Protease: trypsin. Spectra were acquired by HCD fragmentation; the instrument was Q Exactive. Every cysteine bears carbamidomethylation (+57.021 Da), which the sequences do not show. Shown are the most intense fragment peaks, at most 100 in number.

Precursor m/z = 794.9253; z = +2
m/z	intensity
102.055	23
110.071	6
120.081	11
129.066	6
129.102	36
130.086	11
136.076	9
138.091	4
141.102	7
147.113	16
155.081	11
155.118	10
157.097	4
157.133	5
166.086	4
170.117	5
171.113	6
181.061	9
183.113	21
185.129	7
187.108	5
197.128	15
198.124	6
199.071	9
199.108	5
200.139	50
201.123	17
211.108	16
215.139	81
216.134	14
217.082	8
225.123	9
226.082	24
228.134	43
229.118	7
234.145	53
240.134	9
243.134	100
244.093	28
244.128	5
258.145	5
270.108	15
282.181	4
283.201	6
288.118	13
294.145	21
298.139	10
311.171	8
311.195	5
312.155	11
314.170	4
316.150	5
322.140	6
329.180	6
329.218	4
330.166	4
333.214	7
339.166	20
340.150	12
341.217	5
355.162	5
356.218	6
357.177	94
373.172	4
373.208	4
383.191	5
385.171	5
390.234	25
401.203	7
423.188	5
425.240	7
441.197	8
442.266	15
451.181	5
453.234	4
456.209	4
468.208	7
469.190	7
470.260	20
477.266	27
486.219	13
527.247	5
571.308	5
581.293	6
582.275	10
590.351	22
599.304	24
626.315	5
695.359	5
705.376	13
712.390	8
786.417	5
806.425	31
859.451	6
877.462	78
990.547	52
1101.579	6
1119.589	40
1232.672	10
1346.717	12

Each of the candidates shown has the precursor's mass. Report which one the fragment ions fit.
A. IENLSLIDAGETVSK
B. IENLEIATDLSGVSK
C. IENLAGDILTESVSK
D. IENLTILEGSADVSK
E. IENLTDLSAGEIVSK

Answer: B (IENLEIATDLSGVSK).

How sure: confident
Ions assigned:
- 243.134: b2
- 357.177: b3
- 215.139: a2
- 877.462: y9
- 234.145: y2
- 990.547: y10
- 200.139: internal-NL-28
- 228.134: internal-NL
- 1119.589: y11
- 129.102: y1-18
- 806.425: y8
- 244.093: internal-EN
- 477.266: y5
- 390.234: y4
- 226.082: internal-EN-18
- 599.304: b5
- 102.055: E immonium
- 590.351: y6
- 183.113: internal-LS-18
- 339.166: b3-18
- 470.260: b4
- 201.123: internal-LS
- 147.113: y1
- 270.108: internal-ATD-18
- 442.266: a4
- 216.134: y2-18
- 705.376: y7
- 288.118: internal-ATD
- 486.219: internal-ENLE
- 340.150: b3-17
- 1346.717: y13
- 130.086: y1-17
- 312.155: internal-TDL-18
- 298.139: internal-DLS-18
- 582.275: b5-17
- 1232.672: y12
- 199.071: internal-TD-18
- 240.134: internal-LSG-18
- 225.123: b2-18
- 712.390: b6
- 217.082: internal-TD
- 401.203: internal-IATD
- 333.214: y3
- 185.129: internal-IA
- 229.118: internal-DL
- 859.451: y9-18
- 581.293: b5-18
- 1101.579: y11-18
- 356.218: internal-LEI
- 329.180: a3
- 258.145: internal-LSG
- 786.417: precursor-17^2+
- 571.308: a5
- 157.133: internal-IA-28
- 244.128: internal-SGV
- 316.150: internal-DLS
- 695.359: b6-17
- 187.108: internal-VS
- 373.172: internal-DLSG
- 330.166: internal-TDL
- 453.234: b4-17
- 373.208: y4-17
- 157.097: internal-GV
- 314.170: internal-EIA